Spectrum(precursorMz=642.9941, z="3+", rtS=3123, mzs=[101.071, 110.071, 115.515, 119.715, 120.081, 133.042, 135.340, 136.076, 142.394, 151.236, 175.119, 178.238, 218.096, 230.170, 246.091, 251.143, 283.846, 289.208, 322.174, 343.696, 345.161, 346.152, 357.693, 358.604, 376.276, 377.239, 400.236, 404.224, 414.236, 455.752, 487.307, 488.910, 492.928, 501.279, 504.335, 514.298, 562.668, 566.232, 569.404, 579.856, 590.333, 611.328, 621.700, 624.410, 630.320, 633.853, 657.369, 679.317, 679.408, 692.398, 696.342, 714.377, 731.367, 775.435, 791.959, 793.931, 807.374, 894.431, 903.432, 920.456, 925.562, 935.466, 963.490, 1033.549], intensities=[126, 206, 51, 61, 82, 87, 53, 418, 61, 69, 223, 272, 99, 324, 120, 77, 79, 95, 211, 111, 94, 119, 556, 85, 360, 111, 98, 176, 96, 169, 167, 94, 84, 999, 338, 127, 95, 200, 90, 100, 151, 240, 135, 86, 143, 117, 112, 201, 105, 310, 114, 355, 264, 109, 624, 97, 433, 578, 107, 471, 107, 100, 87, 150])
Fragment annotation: 101.071 [imm. Q], 110.071 [imm. H], 136.076 [imm. Y], 175.119 [y1], 251.143 [y5^2], 404.224 [y4], 501.279 [y5], 566.232 [b5], 630.320 [y6], 679.317 [b6], 731.367 [y7], 807.374 [b7], 894.431 [y8], 903.432 [b8-17], 920.456 [b8], 1033.549 [b9]
Proposed peptide: DGQQHIQLLYTEPGATR
Match confidence: very strong
PTMs: none
Error: +0.5 ppm
Intensity explained: 39%
Cleavages seen: 10 of 16
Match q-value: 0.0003
Source protein: Thrombospondin-like N-terminal domain-containing protein (COL18A1, A0ABI7ZPG2)
Position in protein: 316-332
Neutral mass: 1925.960 Da
Residues whose order the peaks leave open: D1-H5, G14-T16

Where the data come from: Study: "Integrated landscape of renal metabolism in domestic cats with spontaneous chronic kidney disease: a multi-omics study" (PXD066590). This one is from Felis catus. Sample details: material: kidney medulla. The proteins underwent trypsin digestion. Tandem mass spectra were obtained on Orbitrap Fusion Lumos.